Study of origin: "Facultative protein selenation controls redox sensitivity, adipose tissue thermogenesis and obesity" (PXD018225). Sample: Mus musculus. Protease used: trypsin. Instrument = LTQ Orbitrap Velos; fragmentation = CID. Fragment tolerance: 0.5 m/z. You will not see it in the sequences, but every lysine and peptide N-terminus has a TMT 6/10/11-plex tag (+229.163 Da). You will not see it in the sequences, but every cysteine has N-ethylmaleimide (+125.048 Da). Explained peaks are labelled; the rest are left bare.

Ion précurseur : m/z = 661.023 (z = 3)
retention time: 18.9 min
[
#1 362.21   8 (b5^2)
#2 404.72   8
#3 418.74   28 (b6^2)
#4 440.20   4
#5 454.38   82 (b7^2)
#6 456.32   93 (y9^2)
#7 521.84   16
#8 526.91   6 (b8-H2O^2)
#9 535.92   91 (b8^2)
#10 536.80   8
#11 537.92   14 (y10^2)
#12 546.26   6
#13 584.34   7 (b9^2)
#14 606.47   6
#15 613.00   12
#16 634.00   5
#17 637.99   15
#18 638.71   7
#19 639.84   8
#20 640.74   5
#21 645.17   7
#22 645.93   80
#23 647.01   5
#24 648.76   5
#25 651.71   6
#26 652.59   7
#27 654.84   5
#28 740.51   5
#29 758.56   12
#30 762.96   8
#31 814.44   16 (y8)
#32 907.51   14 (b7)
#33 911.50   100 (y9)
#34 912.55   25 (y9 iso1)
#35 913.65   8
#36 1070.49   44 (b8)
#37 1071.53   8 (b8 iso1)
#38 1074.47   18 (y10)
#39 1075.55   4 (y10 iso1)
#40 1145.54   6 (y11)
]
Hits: {"NHGANLAYPPGSTSPIR": 0.90}
PTMs: only the fixed ones
Molecular formula: C84[13C]4H138N25[15N]O26
Calculated mass: 1980.0380 Da
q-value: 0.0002
Observed mass: 1980.047 Da
Order not fixed by the main ion series: N1-N5, P10-R17